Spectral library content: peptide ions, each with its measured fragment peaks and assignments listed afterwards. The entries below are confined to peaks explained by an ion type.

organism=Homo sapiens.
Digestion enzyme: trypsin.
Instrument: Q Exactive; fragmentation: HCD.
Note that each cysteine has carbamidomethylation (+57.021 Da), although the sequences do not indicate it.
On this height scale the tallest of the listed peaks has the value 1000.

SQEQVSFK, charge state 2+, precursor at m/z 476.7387
mz 72.083 | rel 36 | annotation Imm-V
mz 120.083 | rel 113 | annotation Imm-F
mz 130.088 | rel 84 | annotation y(1)-NH3
mz 147.113 | rel 227 | annotation y(1)
mz 188.103 | rel 48 | annotation a(2)
mz 198.087 | rel 45 | annotation b(2)-H2O
mz 199.071 | rel 141 | annotation b(2)-NH3
mz 216.098 | rel 667 | annotation b(2)
mz 240.098 | rel 36 | annotation QE-H2O internal
mz 258.108 | rel 69 | annotation QE internal
mz 294.181 | rel 156 | annotation y(2)
mz 328.112 | rel 36 | annotation b(3)-NH3
mz 339.166 | rel 33 | annotation EQV-H2O internal
mz 345.140 | rel 75 | annotation b(3)
mz 357.177 | rel 27 | annotation EQV internal
mz 381.213 | rel 386 | annotation y(3)
mz 424.218 | rel 143 | annotation y(7)-H2O^2+
mz 433.226 | rel 25 | annotation y(7)^2+
mz 456.175 | rel 22 | annotation b(4)-NH3
mz 467.737 | rel 28 | annotation precursor-H2O^2+
mz 468.226 | rel 103 | annotation precursor-NH3^2+
mz 473.196 | rel 35 | annotation b(4)
mz 480.281 | rel 200 | annotation y(4)
mz 590.331 | rel 41 | annotation y(5)-H2O
mz 591.317 | rel 87 | annotation y(5)-NH3
mz 608.341 | rel 194 | annotation y(5)
mz 719.370 | rel 111 | annotation y(6)-H2O
mz 737.381 | rel 1000 | annotation y(6)
mz 848.412 | rel 256 | annotation y(7)-NH3
Assignment confidence: confident, 99%

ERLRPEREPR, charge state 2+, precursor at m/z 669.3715
mz 175.119 | rel 37 | annotation y(1)
mz 272.171 | rel 161 | annotation y(2)
mz 383.203 | rel 12 | annotation y(3)-H2O
mz 401.212 | rel 16 | annotation y(3)
mz 555.338 | rel 10 | annotation b(4)
mz 557.315 | rel 31 | annotation y(4)
mz 582.313 | rel 14 | annotation b(9)^2+
mz 582.812 | rel 15 | annotation b(9)^2+ isotope
mz 604.853 | rel 121 | annotation y(9)^2+
mz 660.367 | rel 1000 | annotation precursor-H2O^2+
mz 781.430 | rel 32 | annotation b(6)
mz 783.415 | rel 12 | annotation y(6)
mz 937.535 | rel 70 | annotation b(7)
mz 1049.551 | rel 12 | annotation b(8)-NH3
mz 1066.579 | rel 49 | annotation b(8)
Assignment confidence: confident, 99%

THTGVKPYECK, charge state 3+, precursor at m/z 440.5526
mz 110.071 | rel 231 | annotation Imm-H
mz 129.102 | rel 1000 | annotation y(1)-H2O
mz 130.086 | rel 57 | annotation y(1)-NH3
mz 133.043 | rel 37 | annotation Imm-C(cam)
mz 147.113 | rel 109 | annotation y(1)
mz 211.119 | rel 44 | annotation a(2)
mz 239.114 | rel 332 | annotation b(2)
mz 307.143 | rel 147 | annotation y(2)
mz 348.654 | rel 242 | annotation y(5)^2+
mz 395.201 | rel 38 | annotation HTGV internal
mz 397.182 | rel 64 | annotation b(4)
mz 406.865 | rel 171 | annotation y(10)^3+
mz 412.699 | rel 46 | annotation y(6)^2+
mz 418.173 | rel 39 | annotation y(3)-H2O
mz 434.214 | rel 41 | annotation b(8)-NH3^2+
mz 434.548 | rel 164 | annotation precursor-H2O^3+
mz 436.188 | rel 49 | annotation y(3)
mz 468.258 | rel 46 | annotation a(5)
mz 478.241 | rel 55 | annotation b(5)-H2O
mz 490.741 | rel 63 | annotation y(8)^2+
mz 496.252 | rel 81 | annotation b(5)
mz 541.267 | rel 288 | annotation y(9)^2+
mz 599.245 | rel 84 | annotation y(4)
mz 696.300 | rel 340 | annotation y(5)
Assignment confidence: confident, 99%

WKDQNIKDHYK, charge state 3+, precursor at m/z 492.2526
mz 110.071 | rel 232 | annotation Imm-H
mz 129.102 | rel 1000 | annotation y(1)-H2O
mz 130.087 | rel 219 | annotation y(1)-NH3
mz 136.076 | rel 286 | annotation Imm-Y
mz 147.113 | rel 352 | annotation y(1)
mz 159.091 | rel 675 | annotation Imm-W
mz 216.098 | rel 153 | annotation DQ-CO internal
mz 244.092 | rel 198 | annotation DQ internal
mz 298.153 | rel 180 | annotation b(2)-NH3
mz 310.175 | rel 97 | annotation y(2)
mz 447.233 | rel 134 | annotation y(3)
mz 486.250 | rel 94 | annotation precursor-H2O^3+
mz 486.578 | rel 244 | annotation precursor-NH3^3+
mz 514.272 | rel 42 | annotation y(8)-H2O^2+
mz 514.764 | rel 115 | annotation b(8)^2+
mz 562.264 | rel 101 | annotation y(4)
mz 571.784 | rel 127 | annotation y(9)-H2O^2+
mz 580.788 | rel 737 | annotation y(9)^2+
mz 583.290 | rel 55 | annotation b(9)^2+
mz 635.830 | rel 56 | annotation y(10)-H2O^2+
mz 644.836 | rel 533 | annotation y(10)^2+
mz 690.350 | rel 161 | annotation y(5)
Assignment confidence: confident, 99%